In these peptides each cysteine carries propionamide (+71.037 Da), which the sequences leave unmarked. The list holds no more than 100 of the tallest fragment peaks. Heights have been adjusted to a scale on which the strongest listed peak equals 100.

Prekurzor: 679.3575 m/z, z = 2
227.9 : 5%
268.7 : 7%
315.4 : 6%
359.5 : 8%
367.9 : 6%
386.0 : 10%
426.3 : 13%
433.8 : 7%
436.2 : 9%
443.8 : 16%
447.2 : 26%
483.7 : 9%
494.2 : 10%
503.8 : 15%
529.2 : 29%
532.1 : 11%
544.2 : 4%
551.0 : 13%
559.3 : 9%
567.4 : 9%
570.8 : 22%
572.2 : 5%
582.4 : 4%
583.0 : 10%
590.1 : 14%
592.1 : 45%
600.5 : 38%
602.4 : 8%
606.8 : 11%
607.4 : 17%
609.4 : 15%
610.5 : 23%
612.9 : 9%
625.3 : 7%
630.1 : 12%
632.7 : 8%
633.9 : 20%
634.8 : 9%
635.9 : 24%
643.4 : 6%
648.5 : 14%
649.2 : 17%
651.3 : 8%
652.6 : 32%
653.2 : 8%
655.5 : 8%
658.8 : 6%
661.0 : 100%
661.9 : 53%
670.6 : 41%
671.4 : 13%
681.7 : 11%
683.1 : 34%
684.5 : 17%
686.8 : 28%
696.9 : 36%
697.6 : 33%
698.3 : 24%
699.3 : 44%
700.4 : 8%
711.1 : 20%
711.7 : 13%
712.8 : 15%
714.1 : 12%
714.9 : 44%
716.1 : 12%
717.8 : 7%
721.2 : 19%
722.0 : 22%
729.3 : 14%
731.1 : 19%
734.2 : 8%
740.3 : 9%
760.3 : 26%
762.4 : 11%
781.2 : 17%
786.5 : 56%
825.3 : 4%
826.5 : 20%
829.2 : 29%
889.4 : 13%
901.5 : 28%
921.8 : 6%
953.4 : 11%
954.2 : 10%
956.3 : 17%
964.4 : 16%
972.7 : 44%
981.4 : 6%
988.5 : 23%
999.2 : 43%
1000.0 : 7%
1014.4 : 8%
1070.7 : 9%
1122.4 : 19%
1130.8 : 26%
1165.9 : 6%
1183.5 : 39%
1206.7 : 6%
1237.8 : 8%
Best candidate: INSAADDAAGLAIR - confident, 99%
Molecular formula: C56H96N18O21; Monoisotopic mass: 1356.6997 Da; Mass error: +0.5 ppm; Cleavages seen: 8 of 13
Peak identities: 227.9 b2+, 315.4 b3+, 386.0 b4+, 529.2 y5+, 544.2 a6+, 572.2 b6+, 582.4 y6-H2O+, 600.5 y6+, 670.6 parent-H2O++, 740.3 b8-H2O+, 786.5 y8+, 829.2 b9+, 901.5 y9+, 972.7 y10+, 981.4 b11-H2O+, 1183.5 b13+

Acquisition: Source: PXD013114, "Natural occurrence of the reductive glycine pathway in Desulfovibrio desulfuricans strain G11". The sample analysed here came from Desulfovibrio falkowii. Experimental condition: strain: G11 (DSM 7057); material: cells; medium: heterotrophic (acetate/H2/CO2/sulphate); time: late exponential phase. Proteins were subjected to digestion with trypsin. Measured on LTQ Orbitrap (CID). Fragment m/z values are accurate only to about 0.5.